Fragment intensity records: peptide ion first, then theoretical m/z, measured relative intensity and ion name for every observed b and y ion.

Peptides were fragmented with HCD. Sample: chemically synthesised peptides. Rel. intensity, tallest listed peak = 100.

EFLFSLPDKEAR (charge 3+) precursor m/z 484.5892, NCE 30
(175.119 | 3) y1 | (246.156 | 15) y2 | (252.150 | 1) y4^2 | (277.118 | 8) b2 | (309.664 | 1) y5^2
(358.190 | 100) y6^2 | (375.199 | 4) y3 | (390.202 | 1) b3 | (414.732 | 23) y7^2 | (458.248 | 43) y8^2
(503.294 | 16) y4 | (531.783 | 86) y9^2 | (588.325 | 27) y10^2 | (618.321 | 11) y5 | (661.859 | 2) y11^2
(715.373 | 99) y6 | (828.457 | 6) y7 | (915.489 | 16) y8 | (1062.558 | 2) y9

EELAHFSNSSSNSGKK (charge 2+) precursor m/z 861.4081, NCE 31
(147.113 | 10) y1 | (259.092 | 46) b2 | (372.177 | 12) b3 | (580.273 | 58) b5 | (620.336 | 12) y6
(640.305 | 90) y12^2 | (675.823 | 16) y13^2 | (727.341 | 18) b6 | (732.365 | 48) y14^2 | (908.443 | 13) y9
(995.475 | 89) y10 | (1142.544 | 100) y11 | (1279.603 | 39) y12

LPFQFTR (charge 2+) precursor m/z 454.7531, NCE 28
(175.119 | 2) y1 | (211.144 | 10) b2 | (276.167 | 2) y2 | (349.685 | 5) y5^2 | (358.213 | 1) b3
(398.211 | 100) y6^2 | (423.235 | 10) y3 | (551.294 | 20) y4 | (698.362 | 31) y5 | (795.415 | 19) y6

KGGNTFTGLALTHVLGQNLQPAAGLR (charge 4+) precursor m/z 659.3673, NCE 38
(175.119 | 45) y1 | (186.124 | 3) b2 | (292.679 | 13) y6^2 | (345.224 | 4) y3 | (416.262 | 10) y4
(487.299 | 11) y5 | (584.352 | 100) y6 | (605.304 | 3) b6 | (649.846 | 16) b13^2 | (699.380 | 19) b14^2
(712.410 | 11) y7 | (755.922 | 9) b15^2 | (784.433 | 9) b16^2 | (848.462 | 13) b17^2 | (905.484 | 11) b18^2
(947.495 | 6) b10 | (1161.626 | 5) b12

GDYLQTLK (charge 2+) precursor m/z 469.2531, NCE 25
(147.113 | 20) y1 | (173.056 | 33) b2 | (245.155 | 1) y4^2 | (260.197 | 9) y2 | (301.697 | 1) y5^2
(336.119 | 38) b3 | (361.245 | 30) y3 | (383.229 | 62) y6^2 | (440.742 | 3) y7^2 | (449.203 | 6) b4
(489.303 | 93) y4 | (577.262 | 1) b5 | (602.387 | 100) y5 | (678.309 | 1) b6 | (765.451 | 71) y6
(791.393 | 1) b7 | (880.477 | 1) y7

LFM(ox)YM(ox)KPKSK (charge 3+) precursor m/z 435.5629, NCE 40
(147.113 | 45) y1 | (230.150 | 3) y4^2 | (234.145 | 60) y2 | (261.160 | 11) b2 | (362.240 | 11) y3
(367.715 | 4) y6^2 | (408.195 | 8) b3 | (449.247 | 16) y7^2 | (459.293 | 100) y4 | (522.764 | 7) y8^2
(587.388 | 24) y5 | (734.423 | 13) y6 | (897.486 | 20) y7

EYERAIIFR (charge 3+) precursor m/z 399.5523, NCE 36
(175.119 | 68) y1 | (293.113 | 1) b2 | (322.187 | 63) y2 | (388.250 | 19) y6^2 | (435.271 | 100) y3
(452.772 | 23) y7^2 | (534.303 | 9) y8^2 | (548.355 | 16) y4 | (578.257 | 3) b4 | (619.393 | 17) y5
(649.294 | 2) b5

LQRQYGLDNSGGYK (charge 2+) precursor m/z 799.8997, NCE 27
(147.113 | 29) y1 | (242.150 | 5) b2 | (310.176 | 21) y2 | (367.198 | 18) y3 | (398.251 | 17) b3
(424.219 | 24) y4 | (511.251 | 17) y5 | (526.310 | 15) b4 | (588.294 | 3) b10^2 | (625.294 | 97) y6
(645.315 | 22) b12^2 | (679.328 | 14) y12^2 | (689.373 | 21) b5 | (726.847 | 8) b13^2 | (740.321 | 25) y7
(743.358 | 13) y13^2 | (746.394 | 10) b6 | (853.405 | 7) y8 | (859.478 | 28) b7 | (910.427 | 21) y9
(974.505 | 100) b8 | (1073.490 | 14) y10 | (1088.548 | 16) b9 | (1175.580 | 12) b10 | (1201.548 | 9) y11
(1232.602 | 11) b11 | (1289.623 | 34) b12 | (1357.650 | 3) y12 | (1452.687 | 25) b13